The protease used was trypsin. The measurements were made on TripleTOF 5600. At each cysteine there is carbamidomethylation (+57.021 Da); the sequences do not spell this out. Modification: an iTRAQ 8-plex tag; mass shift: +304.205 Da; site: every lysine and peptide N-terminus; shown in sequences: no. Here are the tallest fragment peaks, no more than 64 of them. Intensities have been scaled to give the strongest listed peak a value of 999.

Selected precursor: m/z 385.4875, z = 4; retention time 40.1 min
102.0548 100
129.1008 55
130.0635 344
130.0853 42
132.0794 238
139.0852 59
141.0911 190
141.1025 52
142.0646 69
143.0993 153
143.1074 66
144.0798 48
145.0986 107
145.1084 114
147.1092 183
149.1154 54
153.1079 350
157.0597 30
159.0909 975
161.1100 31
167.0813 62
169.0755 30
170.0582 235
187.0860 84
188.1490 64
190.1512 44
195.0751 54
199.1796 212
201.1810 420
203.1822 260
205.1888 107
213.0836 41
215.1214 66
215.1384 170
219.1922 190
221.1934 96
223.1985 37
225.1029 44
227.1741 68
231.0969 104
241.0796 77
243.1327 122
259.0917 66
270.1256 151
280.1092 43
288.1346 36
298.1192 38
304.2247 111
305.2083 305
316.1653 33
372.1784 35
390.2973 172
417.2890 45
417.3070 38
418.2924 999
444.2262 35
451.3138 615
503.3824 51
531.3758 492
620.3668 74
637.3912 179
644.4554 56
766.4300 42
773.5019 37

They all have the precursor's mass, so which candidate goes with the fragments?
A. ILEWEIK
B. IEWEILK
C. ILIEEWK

C, namely ILIEEWK. Matched b and y ions per candidate: 3 for A, 2 for B and 7 for C.

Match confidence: very strong
Matched peaks:
imm E: 102.0548
imm W: 159.0909
tag ion: 305.2083
a1: 390.2973
b1: 418.2924
y1: 451.3138
a2: 503.3824
b2: 531.3758
y2-NH3: 620.3668
y2: 637.3912
b3: 644.4554
y3: 766.4300
b4: 773.5019